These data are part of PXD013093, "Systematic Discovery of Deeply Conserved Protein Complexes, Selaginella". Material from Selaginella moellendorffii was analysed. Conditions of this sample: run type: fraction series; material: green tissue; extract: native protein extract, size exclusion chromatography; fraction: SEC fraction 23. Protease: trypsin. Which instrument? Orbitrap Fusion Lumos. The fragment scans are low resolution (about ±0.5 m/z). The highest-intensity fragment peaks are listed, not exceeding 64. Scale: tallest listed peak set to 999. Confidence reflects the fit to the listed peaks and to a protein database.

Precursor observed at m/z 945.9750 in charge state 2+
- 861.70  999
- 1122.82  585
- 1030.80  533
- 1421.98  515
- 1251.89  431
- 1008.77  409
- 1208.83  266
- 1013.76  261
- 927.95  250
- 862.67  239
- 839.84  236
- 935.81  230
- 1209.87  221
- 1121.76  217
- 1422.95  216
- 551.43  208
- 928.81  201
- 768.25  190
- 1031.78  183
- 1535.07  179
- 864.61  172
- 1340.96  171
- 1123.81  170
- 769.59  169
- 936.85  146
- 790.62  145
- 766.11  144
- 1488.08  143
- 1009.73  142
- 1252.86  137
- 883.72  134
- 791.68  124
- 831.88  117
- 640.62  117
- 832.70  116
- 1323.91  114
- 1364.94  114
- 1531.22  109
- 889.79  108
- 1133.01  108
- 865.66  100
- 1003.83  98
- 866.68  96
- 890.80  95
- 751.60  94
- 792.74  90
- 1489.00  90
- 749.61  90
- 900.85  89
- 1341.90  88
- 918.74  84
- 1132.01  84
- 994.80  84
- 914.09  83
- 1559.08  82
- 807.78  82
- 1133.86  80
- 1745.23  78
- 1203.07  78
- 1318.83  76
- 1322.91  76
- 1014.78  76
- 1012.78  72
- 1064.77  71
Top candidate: GAEVIGLENFPNVM[+15.9949]AWK
Estimated confidence: 0.99
Lower-ranked matches: none found
Modifications: oxidation on M14 | Elemental formula: C86H131N21O25S | Calculated monoisotopic mass: 1889.9346 Da | Precursor mass error: +0.5 ppm | Matched intensity: 61% | Backbone bonds with an ion: 10 of 16 | Measured neutral mass: 1889.935 Da | Stretches of unproven order: G1-V4, P11-V13, W16-K17
Fragment matches:
- 861.70  999 = y7
- 1122.82  585 = y9
- 1030.80  533 = b10
- 1421.98  515 = y12
- 1251.89  431 = y10
- 1008.77  409 = y8
- 1208.83  266 = ?
- 1013.76  261 = b10-NH3
- 927.95  250 = ?
- 862.67  239 = y7 isotope
- 839.84  236 = ?
- 935.81  230 = ?
- 1209.87  221 = ?
- 1121.76  217 = ?
- 1422.95  216 = y12 isotope
- 551.43  208 = y4
- 928.81  201 = ?
- 768.25  190 = y13++
- 1031.78  183 = b10 isotope
- 1535.07  179 = y13
- 864.61  172 = ?
- 1340.96  171 = b13
- 1123.81  170 = y9 isotope
- 769.59  169 = b8
- 936.85  146 = ?
- 790.62  145 = ?
- 766.11  144 = ?
- 1488.08  143 = b14
- 1009.73  142 = y8 isotope
- 1252.86  137 = y10 isotope
- 883.72  134 = b9
- 791.68  124 = ?
- 831.88  117 = ?
- 640.62  117 = b7
- 832.70  116 = ?
- 1323.91  114 = b13-NH3
- 1364.94  114 = y11
- 1531.22  109 = ?
- 889.79  108 = ?
- 1133.01  108 = ?
- 865.66  100 = ?
- 1003.83  98 = ?
- 866.68  96 = ?
- 890.80  95 = ?
- 751.60  94 = b8-H2O
- 792.74  90 = ?
- 1489.00  90 = b14 isotope
- 749.61  90 = ?
- 900.85  89 = ?
- 1341.90  88 = b13 isotope
- 918.74  84 = ?
- 1132.01  84 = ?
- 994.80  84 = ?
- 914.09  83 = ?
- 1559.08  82 = b15
- 807.78  82 = ?
- 1133.86  80 = ?
- 1745.23  78 = ?
- 1203.07  78 = ?
- 1318.83  76 = ?
- 1322.91  76 = b13-H2O
- 1014.78  76 = b10-NH3 isotope
- 1012.78  72 = b10-H2O
- 1064.77  71 = ?